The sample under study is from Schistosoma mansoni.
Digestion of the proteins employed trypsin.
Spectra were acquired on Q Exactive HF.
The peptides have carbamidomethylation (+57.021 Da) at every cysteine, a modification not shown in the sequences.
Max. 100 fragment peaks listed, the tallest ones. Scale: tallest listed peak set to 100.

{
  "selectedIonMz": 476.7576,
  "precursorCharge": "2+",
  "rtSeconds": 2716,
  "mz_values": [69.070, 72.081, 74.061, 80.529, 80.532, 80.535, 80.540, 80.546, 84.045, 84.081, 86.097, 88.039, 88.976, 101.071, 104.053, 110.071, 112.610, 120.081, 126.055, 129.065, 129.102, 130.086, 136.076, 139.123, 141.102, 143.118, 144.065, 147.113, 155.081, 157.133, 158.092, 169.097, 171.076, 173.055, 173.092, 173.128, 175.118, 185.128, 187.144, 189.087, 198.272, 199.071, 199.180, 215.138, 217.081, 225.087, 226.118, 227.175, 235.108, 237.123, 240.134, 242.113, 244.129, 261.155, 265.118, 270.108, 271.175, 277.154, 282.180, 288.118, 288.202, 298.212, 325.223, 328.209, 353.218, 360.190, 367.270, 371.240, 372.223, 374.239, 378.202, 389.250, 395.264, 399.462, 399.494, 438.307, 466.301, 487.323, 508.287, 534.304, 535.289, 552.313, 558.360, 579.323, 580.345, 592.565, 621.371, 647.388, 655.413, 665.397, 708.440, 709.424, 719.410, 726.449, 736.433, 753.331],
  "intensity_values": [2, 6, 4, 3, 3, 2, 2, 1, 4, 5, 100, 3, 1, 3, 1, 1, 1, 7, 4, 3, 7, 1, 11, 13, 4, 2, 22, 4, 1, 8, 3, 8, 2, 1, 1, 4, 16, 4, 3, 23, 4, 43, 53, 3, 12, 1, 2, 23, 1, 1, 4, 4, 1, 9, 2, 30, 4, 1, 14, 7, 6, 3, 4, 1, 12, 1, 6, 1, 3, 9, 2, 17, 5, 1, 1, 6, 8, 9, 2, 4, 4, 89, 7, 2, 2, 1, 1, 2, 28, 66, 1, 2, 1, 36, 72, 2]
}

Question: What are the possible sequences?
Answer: DTALYTLR (99%)

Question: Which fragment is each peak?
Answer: 74.06 immonium T, 86.10 immonium L/I, 88.04 a1, 136.08 immonium Y, 155.08 int. TA-H2O, 157.13 int. AL-CO, 158.09 y1-NH3, 173.09 int. TA, 175.12 y1, 185.13 int. AL, 187.14 int. TL-CO, 189.09 a2, 199.07 b2-H2O, 215.14 int. TL, 217.08 b2, 237.12 int. YT-CO, 265.12 int. YT, 270.11 b3-H2O, 271.18 y2-NH3, 277.15 int. LY, 288.12 b3, 288.20 y2, 360.19 int. LYT-H2O, 371.24 y3-H2O, 372.22 y3-NH3, 378.20 int. LYT, 389.25 y3, 534.30 y4-H2O, 535.29 y4-NH3, 552.31 y4, 647.39 y5-H2O, 665.40 y5, 719.41 y6-NH3, 736.43 y6
Another precursor seems to contribute: IIAPALINK/2 at m/z 476.81, with 147.11 y1, 227.18 b2, 261.16 y2, 298.21 b3, 374.24 y3, 395.26 b4, 466.30 b5, 487.32 y4, 558.36 y5, 655.41 y6, 726.45 y7